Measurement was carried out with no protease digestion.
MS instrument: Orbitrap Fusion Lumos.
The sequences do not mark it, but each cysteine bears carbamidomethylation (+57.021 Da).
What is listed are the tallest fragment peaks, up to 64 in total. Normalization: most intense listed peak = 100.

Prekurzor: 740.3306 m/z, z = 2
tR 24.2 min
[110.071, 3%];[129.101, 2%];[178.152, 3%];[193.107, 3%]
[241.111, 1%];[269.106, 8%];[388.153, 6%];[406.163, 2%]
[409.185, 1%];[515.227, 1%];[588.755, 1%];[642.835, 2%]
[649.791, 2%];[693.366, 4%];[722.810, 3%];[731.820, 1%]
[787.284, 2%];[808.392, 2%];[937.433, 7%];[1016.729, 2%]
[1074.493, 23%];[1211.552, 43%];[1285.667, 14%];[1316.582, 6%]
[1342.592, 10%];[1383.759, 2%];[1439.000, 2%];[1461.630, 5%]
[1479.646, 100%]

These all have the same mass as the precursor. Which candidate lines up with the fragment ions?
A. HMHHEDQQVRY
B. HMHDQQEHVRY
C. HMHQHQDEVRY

Result: A, HMHHEDQQVRY.

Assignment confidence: 99%
Explained peaks:
110.071	imm H
241.111	a2
269.106	b2
388.153	b3-H2O
406.163	b3
649.791	b10++
693.366	y5
731.820	prec-NH3++
787.284	b6
808.392	y6
937.433	y7
1074.493	y8
1211.552	y9
1342.592	y10
1479.646	prec